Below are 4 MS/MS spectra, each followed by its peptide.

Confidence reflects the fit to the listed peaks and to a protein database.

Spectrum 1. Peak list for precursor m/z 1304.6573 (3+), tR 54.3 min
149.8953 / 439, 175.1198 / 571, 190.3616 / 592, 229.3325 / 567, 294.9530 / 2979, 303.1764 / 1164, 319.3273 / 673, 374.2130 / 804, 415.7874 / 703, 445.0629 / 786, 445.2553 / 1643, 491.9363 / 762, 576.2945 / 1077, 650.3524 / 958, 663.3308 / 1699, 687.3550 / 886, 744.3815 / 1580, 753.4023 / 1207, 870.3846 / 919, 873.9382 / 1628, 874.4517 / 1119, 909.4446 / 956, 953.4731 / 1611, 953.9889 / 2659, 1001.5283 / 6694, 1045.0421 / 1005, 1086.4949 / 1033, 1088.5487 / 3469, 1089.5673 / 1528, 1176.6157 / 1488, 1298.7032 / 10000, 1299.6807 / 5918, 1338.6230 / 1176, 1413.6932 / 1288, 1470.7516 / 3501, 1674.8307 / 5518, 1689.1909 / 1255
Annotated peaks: {"175.12": "y1 +R", "303.18": "y2 +Q", "374.21": "y3 +A", "445.26": "y4 +A", "576.29": "y5 +M", "663.33": "y6 +S", "1001.53": "y9 +PLQ", "1088.55": "y10 +S", "1298.70": "y12 +PL", "1413.69": "y13 +D", "1470.75": "y14 +G", "1674.83": "y16 +GF", "1176.62": "b10", "953.47": "b17^2", "687.36": "b12-H2O^2", "744.38": "b13-NH3^2", "873.94": "b15-NH3^2", "909.44": "b16-NH3^2", "1045.04": "b19-NH3^2"}
Sequence: QTIAHQQQQLTNLQMAAVTMGFGDPLSPLQSMAAQR selected as M+1
Confidence: probable
Molecular formula: C166H272N50O53S3; Share of listed intensity explained: 65%; Organism: Homo sapiens; Precursor neutral mass: 3910.950 Da (M+1 peak)

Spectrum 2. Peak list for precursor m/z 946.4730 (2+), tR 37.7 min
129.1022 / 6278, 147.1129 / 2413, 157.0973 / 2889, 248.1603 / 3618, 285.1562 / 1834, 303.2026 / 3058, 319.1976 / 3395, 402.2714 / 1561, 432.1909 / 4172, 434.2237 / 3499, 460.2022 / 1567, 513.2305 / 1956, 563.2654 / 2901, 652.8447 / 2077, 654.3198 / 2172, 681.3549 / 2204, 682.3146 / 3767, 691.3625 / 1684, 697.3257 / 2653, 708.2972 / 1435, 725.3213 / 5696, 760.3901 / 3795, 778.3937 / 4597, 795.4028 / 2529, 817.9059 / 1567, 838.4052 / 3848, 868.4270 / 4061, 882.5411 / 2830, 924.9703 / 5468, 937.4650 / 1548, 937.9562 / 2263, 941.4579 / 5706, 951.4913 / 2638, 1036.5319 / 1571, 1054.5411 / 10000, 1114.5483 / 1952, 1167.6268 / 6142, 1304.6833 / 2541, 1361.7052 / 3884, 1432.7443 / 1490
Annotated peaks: {"147.11": "y1 +K", "248.16": "y2 +T", "319.20": "y3 +A", "434.22": "y4 +D", "563.27": "y5 +E", "691.36": "y6 +K", "778.39": "y7 +S", "941.46": "y8 +Y", "1054.54": "y9 +L", "1167.63": "y10 +I", "1304.68": "y11 +H", "652.84": "y11^2", "1361.71": "y12 +G", "681.35": "y12^2", "1432.74": "y13 +A", "760.39": "y14^2 +S", "817.91": "y15^2 +D", "868.43": "y16^2 +T", "157.10": "b1 +(carb)-I", "460.20": "b4 +TDS", "725.32": "b7 +AGH", "838.41": "b8 +I", "951.49": "b9 +L", "1114.55": "b10 +Y", "1036.53": "y9-H2O", "513.23": "b5-H2O", "129.10": "a1", "697.33": "a7", "937.47": "parent-H2O^2", "937.96": "parent-NH3^2"}
Sequence: (carb)-ITDSAGHILYSKEDATK
Confidence: secure
Molecular formula: C81H130N22O30; Precursor error: -0.5 ppm; Share of listed intensity explained: 78%; Organism: Homo sapiens; Precursor neutral mass: 1890.931 Da

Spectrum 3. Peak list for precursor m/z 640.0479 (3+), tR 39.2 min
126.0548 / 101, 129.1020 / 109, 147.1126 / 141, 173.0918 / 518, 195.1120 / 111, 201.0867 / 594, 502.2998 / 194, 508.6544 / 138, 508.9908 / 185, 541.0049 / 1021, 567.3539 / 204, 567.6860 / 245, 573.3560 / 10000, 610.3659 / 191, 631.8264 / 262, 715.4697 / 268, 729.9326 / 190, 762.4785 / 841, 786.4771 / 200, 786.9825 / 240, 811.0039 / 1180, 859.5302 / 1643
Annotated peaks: {"147.11": "y1 +K", "715.47": "y7", "762.48": "y15^2", "811.00": "y16^2 +P", "541.00": "y16^3", "859.53": "y17^2 +P", "573.36": "y17^3", "201.09": "b2 +AE", "129.10": "y1-H2O", "173.09": "a2"}
Sequence: AEPPPSKPTVAKTGLALIK
Confidence: probable
Molecular formula: C88H152N22O25; Precursor error: -4.2 ppm; Share of listed intensity explained: 88%; Organism: Homo sapiens; Precursor neutral mass: 1917.122 Da

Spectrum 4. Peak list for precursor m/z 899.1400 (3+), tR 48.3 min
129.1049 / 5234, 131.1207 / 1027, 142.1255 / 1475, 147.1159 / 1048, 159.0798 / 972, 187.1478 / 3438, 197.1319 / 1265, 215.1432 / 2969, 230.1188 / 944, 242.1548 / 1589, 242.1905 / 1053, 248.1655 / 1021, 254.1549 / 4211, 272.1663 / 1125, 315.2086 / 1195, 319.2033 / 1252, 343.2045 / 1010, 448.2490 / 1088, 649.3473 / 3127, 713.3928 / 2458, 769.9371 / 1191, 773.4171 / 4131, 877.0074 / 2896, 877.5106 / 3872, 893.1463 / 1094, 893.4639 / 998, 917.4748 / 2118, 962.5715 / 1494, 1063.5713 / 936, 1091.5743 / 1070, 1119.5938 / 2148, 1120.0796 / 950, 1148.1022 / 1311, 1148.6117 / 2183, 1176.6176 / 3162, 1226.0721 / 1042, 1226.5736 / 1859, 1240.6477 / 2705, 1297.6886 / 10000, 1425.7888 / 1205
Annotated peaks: {"147.12": "y1 +K", "248.17": "y2 +T", "319.20": "y3 +A", "448.25": "y4 +E", "773.42": "y7 +PEV", "1297.69": "y12", "649.35": "y12^2", "1425.79": "y13 +K", "713.39": "y13^2", "769.94": "y14^2 +L", "877.01": "y16^2 +TL", "129.10": "y1-H2O", "893.15": "parent-H2O^3", "230.12": "int. TGA", "254.15": "int. GIT-H2O", "272.17": "int. GIT", "877.51": "y16^2 M+1"}
Sequence: (ac)-LTGAGGGGC(cam)GITLLKPGLEQPEVEATK
Confidence: probable
Molecular formula: C116H195N31O40S; Precursor error: +3.1 ppm; Share of listed intensity explained: 55%; Organism: Homo sapiens; Precursor neutral mass: 2694.398 Da

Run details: Species: Homo sapiens. Proteolysis: trypsin. The fragmentation method was HCD.